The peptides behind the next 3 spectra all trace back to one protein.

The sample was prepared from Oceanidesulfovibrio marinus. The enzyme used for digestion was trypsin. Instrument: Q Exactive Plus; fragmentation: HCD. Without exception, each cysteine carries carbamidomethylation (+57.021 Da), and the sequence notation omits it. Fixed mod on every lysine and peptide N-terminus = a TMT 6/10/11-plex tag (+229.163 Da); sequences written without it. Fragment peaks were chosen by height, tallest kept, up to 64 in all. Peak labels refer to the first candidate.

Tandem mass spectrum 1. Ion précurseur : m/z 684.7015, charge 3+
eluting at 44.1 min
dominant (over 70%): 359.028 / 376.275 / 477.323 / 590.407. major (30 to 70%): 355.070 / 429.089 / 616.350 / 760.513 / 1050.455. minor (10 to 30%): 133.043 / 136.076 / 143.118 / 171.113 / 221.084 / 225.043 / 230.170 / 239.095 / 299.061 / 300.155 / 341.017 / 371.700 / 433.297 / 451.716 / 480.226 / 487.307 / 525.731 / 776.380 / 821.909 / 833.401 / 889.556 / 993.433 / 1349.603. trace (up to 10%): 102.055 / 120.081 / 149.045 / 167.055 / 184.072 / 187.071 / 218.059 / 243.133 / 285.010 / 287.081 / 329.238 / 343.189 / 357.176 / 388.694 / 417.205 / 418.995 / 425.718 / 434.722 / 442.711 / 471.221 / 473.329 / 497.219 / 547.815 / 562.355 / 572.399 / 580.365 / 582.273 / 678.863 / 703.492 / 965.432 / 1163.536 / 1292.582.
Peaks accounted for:
* 376.275 = y_1
* 477.323 = y_2
* 590.407 = y_3
* 703.492 = y_4
* 760.513 = y_5
* 889.556 = y_6
* 329.238 = b_1
* 487.307 = b_3
* 616.350 = b_4
* 776.380 = b_5
* 833.401 = b_6
* 993.433 = b_7
* 1050.455 = b_8
* 1163.536 = b_9
* 1292.582 = b_10
* 1349.603 = b_11
* 572.399 = y_3-18
* 965.432 = a_7
* 143.118 = int GL-28
* 171.113 = int GL
* 187.071 = int EG
* 218.059 = int CG
* 243.133 = int LE
* 300.155 = int GLE
* 357.176 = int GLEG
* 102.055 = Imm-E
* 133.043 = Imm-C(cam)
* 230.170 = intact tag
Proposed sequence: VSAECGCGLEGILTK
Estimated confidence: near certain
Also possible: none

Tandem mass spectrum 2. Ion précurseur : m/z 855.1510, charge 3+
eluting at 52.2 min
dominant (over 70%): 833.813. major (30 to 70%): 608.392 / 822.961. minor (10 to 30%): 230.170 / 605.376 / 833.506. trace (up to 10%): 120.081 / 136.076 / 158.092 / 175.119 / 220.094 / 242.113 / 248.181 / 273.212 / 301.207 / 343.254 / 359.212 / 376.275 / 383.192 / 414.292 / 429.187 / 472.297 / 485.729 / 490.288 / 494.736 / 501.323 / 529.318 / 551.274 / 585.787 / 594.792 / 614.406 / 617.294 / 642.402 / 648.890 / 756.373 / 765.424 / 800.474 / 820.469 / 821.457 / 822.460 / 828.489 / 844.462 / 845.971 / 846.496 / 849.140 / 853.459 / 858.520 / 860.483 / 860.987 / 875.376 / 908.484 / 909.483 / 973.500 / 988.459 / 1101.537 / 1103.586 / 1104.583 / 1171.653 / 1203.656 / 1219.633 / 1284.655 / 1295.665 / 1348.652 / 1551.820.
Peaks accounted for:
* 175.119 = y_1
* 858.520 = y_8
* 608.392 = y_9^2
* 860.483 = y_13^2
* 359.212 = b_1
* 472.297 = b_2
* 529.318 = b_3
* 642.402 = b_4
* 844.462 = b_6
* 973.500 = b_7
* 1348.652 = b_10
* 853.459 = b_11^2
* 158.092 = y_1-17
* 828.489 = y_13-64^2
* 909.483 = y_14-17^2
* 1284.655 = b_10-64
* 501.323 = a_3
* 614.406 = a_4
* 833.813 = p-64^3
* 849.140 = p-18^3
* 120.081 = Imm-F
* 230.170 = intact tag
* 860.987 = y_13^2 isotope
Proposed sequence: ELGLSDELM(+15.99)DKPVLGFIGR
Estimated confidence: very likely
Also possible: none

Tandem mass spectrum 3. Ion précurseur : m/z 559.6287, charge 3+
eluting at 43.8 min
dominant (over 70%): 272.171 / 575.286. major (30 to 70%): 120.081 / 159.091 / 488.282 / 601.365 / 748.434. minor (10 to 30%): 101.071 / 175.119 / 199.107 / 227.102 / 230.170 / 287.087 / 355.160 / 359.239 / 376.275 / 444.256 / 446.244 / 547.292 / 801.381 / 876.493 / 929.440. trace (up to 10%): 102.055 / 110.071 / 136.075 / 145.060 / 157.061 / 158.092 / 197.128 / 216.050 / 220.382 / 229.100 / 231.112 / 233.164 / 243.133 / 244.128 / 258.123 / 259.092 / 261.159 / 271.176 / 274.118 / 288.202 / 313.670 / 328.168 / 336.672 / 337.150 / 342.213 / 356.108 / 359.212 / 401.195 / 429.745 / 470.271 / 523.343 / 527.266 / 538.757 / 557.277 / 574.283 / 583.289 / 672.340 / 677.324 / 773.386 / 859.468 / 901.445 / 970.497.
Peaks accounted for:
* 175.119 = y_1
* 288.202 = y_2
* 359.239 = y_3
* 488.282 = y_4
* 601.365 = y_5
* 748.434 = y_6
* 876.493 = y_7
* 359.212 = b_1
* 446.244 = b_2
* 575.286 = b_3
* 672.340 = b_4
* 801.381 = b_5
* 929.440 = b_6
* 158.092 = y_1-17
* 271.176 = y_2-17
* 342.213 = y_3-17
* 470.271 = y_4-18
* 859.468 = y_7-17
* 429.745 = y_7-18^2
* 557.277 = b_3-18
* 547.292 = a_3
* 773.386 = a_5
* 901.445 = a_6
* 199.107 = int EP-28
* 227.102 = int EP
* 233.164 = int FL-28
* 243.133 = int LE
* 261.159 = int FL
* 337.150 = int PEQ-18
* 355.160 = int PEQ
* 101.071 = Imm-Q
* 102.055 = Imm-E
* 120.081 = Imm-F
* 230.170 = intact tag
Proposed sequence: ESEPEQFLEAIR
Estimated confidence: near certain
Also possible: none

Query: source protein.
Glycogen synthase (glgA, A0ABX6NBJ3).

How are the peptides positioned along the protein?
VSAECGCGLEGILTK (232-246), ELGLSDELMDKPVLGFIGR (293-311), ESEPEQFLEAIR (431-442).

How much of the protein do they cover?
46 of the 486 residues, or 9%.